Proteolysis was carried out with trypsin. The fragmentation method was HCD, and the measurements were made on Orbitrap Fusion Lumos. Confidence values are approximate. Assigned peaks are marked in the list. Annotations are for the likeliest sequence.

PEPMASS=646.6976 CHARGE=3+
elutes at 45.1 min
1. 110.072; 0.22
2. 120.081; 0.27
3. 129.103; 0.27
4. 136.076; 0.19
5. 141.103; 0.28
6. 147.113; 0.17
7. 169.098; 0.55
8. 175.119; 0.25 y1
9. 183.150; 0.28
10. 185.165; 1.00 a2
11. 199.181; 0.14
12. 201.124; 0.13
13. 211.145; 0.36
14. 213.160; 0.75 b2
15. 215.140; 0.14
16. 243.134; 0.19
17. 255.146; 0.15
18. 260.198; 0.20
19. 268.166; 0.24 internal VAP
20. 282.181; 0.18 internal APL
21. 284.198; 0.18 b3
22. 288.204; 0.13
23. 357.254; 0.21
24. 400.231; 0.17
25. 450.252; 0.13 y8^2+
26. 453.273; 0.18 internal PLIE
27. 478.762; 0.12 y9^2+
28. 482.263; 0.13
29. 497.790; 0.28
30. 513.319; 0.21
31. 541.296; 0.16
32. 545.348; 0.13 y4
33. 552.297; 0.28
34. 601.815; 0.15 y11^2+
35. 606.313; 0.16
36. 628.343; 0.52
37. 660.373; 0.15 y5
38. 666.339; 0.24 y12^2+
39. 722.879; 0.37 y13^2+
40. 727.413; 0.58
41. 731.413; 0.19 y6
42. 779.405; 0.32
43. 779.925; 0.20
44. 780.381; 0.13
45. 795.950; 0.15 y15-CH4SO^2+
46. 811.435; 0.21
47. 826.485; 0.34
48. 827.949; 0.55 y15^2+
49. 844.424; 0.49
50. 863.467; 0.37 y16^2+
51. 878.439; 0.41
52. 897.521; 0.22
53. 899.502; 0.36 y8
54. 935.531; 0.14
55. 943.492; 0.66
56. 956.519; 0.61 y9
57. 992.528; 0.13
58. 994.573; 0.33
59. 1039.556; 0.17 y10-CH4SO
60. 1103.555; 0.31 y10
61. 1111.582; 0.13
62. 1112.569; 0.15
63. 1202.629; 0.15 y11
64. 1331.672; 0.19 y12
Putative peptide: LVAPLIEVM(+15.99)GPAADELKR, high
Modifications: oxidation on M9 | Error: +2.8 ppm | Backbone bonds with an ion: 12 of 17 | Observed mass: 1937.071 Da | Order not fixed by the main ion series: L1-V2, P4-L5, P11-A12, E15-K17